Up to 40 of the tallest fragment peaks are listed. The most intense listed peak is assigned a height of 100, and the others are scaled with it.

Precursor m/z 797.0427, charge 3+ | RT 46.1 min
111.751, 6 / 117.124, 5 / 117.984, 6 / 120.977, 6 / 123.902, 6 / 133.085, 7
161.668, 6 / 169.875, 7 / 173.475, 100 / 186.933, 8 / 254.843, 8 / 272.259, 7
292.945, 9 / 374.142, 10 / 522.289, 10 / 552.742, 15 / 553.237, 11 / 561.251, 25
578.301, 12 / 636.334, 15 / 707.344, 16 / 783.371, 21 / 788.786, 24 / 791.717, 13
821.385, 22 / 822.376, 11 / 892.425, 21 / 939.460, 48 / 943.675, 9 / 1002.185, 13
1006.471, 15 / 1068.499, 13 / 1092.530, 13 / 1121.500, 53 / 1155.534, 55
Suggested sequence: NAAHALENANDISEGVM[Oxidation]NDFLK [secure, 99%]
Modifications: oxidation on M17
Elemental formula: C100H157N29O37S
Theoretical neutral mass: 2388.1016 Da
Precursor error: +2.0 ppm
Share of listed intensity explained: 55%
Backbone bonds with an ion: 12 of 21
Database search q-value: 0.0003
Neutral mass: 2388.106 Da
Residues the ladder does not order: N1-L6, G15-V16, D19-K22
Annotation:
ion	m/z
y4	522.289
y5	636.334
y6	783.371
y8	939.460
y9	1068.499
y10	1155.534
b6	578.301
b7	707.344
b8	821.385
b9	892.425
b10	1006.471
b11	1121.500
b11 2+	561.251
b11-NH3 2+	552.742

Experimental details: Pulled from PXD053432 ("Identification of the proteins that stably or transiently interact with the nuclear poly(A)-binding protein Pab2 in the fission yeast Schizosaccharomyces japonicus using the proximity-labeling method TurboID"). Sample: Schizosaccharomyces japonicus. The study asks which proteins stably or transiently associate with the nuclear poly(A)-binding protein Pab2 in fission yeast Schizosaccharomyces japonicus, as part of work on Pab2's role in centromeric heterochromatin. Biotinylated proteins from a strain expressing Pab2-TurboID were compared with those from the untagged parental strain. Recorded for this sample: material: vegetative cells; genotype: Pab2-TurboID fusion; treatment: bait: Pab2-TurboID proximity labeling; extract: streptavidin enrichment of biotinylated proteins. Digestion of the proteins employed trypsin. These are HCD spectra acquired on Orbitrap Fusion.